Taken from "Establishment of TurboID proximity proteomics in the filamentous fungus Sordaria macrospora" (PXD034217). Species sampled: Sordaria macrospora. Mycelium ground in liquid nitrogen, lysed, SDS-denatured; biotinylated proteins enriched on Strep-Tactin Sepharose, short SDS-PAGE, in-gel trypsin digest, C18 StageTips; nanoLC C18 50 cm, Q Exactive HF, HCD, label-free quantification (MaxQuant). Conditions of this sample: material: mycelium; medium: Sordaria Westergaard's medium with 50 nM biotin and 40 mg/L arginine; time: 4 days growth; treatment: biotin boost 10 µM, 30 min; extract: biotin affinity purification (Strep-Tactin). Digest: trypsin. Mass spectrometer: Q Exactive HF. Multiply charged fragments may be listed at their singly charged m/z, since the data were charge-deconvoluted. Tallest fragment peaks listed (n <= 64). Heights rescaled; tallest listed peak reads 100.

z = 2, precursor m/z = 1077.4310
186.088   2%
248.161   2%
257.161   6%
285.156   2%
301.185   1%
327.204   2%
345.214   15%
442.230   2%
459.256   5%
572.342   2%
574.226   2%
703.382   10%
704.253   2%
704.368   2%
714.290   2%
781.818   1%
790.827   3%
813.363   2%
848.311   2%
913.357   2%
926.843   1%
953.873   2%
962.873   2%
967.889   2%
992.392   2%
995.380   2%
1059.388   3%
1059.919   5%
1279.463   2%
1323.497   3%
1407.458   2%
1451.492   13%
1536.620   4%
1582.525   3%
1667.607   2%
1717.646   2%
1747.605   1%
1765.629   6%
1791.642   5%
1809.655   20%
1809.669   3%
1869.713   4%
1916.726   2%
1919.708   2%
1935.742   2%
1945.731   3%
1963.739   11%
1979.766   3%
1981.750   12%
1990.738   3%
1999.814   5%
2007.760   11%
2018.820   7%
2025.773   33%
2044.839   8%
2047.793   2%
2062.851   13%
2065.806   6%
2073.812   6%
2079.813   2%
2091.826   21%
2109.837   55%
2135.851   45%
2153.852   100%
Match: AGGVC[+57.0215]EGTVC[+57.0215]YSGDMLNPTK + a calcium ion in place of two protons (+37.947 Da) (site open)
Reliability: 90%
Protein match: Pyruvate carboxylase (SMACR_05967, A0A8S8ZUM7) | Protein positions: 669-688 | Species: Sordaria macrospora | Measured neutral mass: 2152.847 Da
Fragment matches: 248.161 y2 +TK, 345.214 y3 +P, 459.256 y4 +N, 572.342 y5 +L, 703.382 y6 +M, 1323.497 y11, 790.827 y14(2+) +GTV, 1869.713 y16 +C[+57.0215]E, 186.088 b3 +AGG, 285.156 b4 +V, 574.226 b6 +C[+57.0215]E, 1451.492 b14, 1582.525 b15 +M, 1809.655 b17 +LN, 2007.760 b19 +PT, 327.204 y3-H2O, 442.230 y4-NH3, 781.818 y14-H2O(2+), 926.843 y16-NH3(2+), 2065.806 y19-NH3, 714.290 b8-H2O, 813.363 b9-H2O, 1791.642 b17-H2O, 1990.738 b19-NH3, 257.161 a4, 1979.766 a19, 2153.852 prec